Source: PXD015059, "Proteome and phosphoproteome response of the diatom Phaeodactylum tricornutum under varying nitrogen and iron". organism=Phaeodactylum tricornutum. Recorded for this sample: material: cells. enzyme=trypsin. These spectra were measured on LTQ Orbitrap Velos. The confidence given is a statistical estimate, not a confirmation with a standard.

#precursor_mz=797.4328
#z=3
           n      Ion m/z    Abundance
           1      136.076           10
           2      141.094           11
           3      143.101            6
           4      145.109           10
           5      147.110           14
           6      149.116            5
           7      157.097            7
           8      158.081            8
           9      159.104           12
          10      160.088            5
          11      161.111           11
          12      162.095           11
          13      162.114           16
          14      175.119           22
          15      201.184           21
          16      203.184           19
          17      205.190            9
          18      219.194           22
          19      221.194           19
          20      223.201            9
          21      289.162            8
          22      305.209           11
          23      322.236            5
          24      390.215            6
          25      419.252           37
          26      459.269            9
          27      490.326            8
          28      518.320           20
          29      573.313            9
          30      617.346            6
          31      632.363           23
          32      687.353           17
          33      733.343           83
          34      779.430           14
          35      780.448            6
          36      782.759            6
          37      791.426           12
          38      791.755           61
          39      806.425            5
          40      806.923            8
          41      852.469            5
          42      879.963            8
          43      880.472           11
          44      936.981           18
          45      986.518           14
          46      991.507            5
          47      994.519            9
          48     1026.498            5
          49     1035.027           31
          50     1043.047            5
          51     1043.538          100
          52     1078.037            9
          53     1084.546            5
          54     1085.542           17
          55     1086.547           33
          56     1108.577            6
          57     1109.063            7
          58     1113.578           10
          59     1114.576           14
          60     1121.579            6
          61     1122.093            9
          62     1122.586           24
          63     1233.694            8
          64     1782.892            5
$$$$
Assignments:
| m/z | ion |
|---|---|
| 175.12 | y1 |
| 289.16 | y2 |
| 459.27 | y4 |
| 573.31 | y5 |
| 687.35 | y6 |
| 1233.69 | y8 |
| 617.35 | y8++ |
| 806.43 | y11++ |
| 879.96 | y12++ |
| 936.98 | y13++ |
| 986.52 | y14++ |
| 419.25 | b1 |
| 518.32 | b2 |
| 632.36 | b3 |
| 779.43 | b4 |
| 880.47 | b5 |
| 994.52 | b6 |
| 852.47 | b9++ |
| 1108.58 | b14++ |
| 1043.05 | b13-NH3++ |
| 490.33 | a2 |
| 791.43 | p-H2O+++ |
| 791.76 | p-NH3+++ |
| 136.08 | imm(Y) |
| 305.21 | intact tag |
| 806.92 | y11++ isotope |
First choice: [+304.2054]-NVNFTNYNK[+304.2054]NNGLNR
Confidence: firm, 99%
Theoretical neutral mass: 2389.2712 Da
Precursor error: +2.2 ppm
Protein match: NADH dehydrogenase subunit 11 (nad11-b, A0A6G7IVN4)
Stretches of unproven order: N8-K9, G12-L13